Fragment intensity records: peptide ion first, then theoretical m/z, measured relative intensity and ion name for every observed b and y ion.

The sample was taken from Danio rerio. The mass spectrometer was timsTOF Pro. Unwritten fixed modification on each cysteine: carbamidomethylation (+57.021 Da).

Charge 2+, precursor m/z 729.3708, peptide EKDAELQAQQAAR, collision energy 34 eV
246.156	999	y2
317.193	120	y3
373.172	773	b3
444.209	480	b4
445.252	120	y4
573.251	493	b5
644.347	799	y6
772.406	906	y7
885.490	453	y8
1013.490	320	b9
1014.533	320	y9
1085.570	146	y10

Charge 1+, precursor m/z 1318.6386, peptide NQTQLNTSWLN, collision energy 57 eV
243.109	541	b2
344.156	638	b3
432.224	721	y3
472.215	736	b4
519.256	888	y4
585.299	846	b5
620.304	375	y5
699.342	999	b6
734.347	611	y6
800.390	624	b7
847.431	819	y7
887.422	264	b8
975.489	458	y8
1073.501	833	b9
1076.537	250	y9
1186.585	541	b10
1204.596	444	y10

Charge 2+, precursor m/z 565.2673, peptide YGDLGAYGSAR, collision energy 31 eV
246.156	342	y2
336.119	441	b3
390.210	999	y4
553.273	864	y5
624.310	270	y6
681.331	747	y7
740.325	189	b7
794.416	180	y8
909.442	306	y9
966.464	369	y10

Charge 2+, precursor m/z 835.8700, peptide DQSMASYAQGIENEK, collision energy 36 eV
244.093	500	b2
331.125	999	b3
390.198	319	y3
462.165	680	b4
519.241	765	y4
533.202	372	b5
620.234	500	b6
632.325	340	y5
689.346	446	y6
783.298	234	b7
817.405	106	y7
854.335	255	b8
888.442	202	y8
1051.505	244	y9
1138.537	414	y10
1152.499	106	b11
1281.542	117	b12
1340.615	117	y12
1427.647	191	y13